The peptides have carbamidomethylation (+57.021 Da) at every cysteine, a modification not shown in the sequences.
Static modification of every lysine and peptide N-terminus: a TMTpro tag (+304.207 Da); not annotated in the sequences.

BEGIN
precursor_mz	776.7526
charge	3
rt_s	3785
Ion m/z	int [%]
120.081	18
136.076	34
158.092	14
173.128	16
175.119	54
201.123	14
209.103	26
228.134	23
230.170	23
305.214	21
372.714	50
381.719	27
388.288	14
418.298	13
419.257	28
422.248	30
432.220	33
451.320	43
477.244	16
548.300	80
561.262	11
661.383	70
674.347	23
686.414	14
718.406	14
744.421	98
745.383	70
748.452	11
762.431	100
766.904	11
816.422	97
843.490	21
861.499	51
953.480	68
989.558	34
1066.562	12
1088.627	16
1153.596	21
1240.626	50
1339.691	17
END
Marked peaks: 175.12 -> y1 | 432.22 -> y3 | 561.26 -> y4 | 674.35 -> y5 | 745.38 -> y6 | 816.42 -> y7 | 953.48 -> y8 | 477.24 -> y8 2+ | 1066.56 -> y9 | 1153.60 -> y10 | 1240.63 -> y11 | 1339.69 -> y12 | 419.26 -> b1 | 548.30 -> b2 | 661.38 -> b3 | 762.43 -> b4 | 861.50 -> b5 | 989.56 -> b6 | 1088.63 -> b7 | 158.09 -> y1-NH3 | 744.42 -> b4-H2O | 843.49 -> b5-H2O | 173.13 -> internal TV-CO | 201.12 -> internal TV | 209.10 -> internal HA | 228.13 -> internal VQ | 305.21 -> cleaved tag
ID: NELTVQVSSLHAALEQER
Assignment confidence: 0.99
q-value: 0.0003
Protein match: G kinase-anchoring protein 1 (Gkap1, Q5XIG5)
Position in protein: 320-337
Species: Rattus norvegicus
Measured neutral mass: 2327.236 Da

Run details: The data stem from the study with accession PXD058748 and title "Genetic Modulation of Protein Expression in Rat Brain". Source organism: Rattus norvegicus. Recorded for this sample: material: whole brain. Digestion of the proteins employed trypsin. The spectra come from Orbitrap Fusion, and fragmentation was by HCD.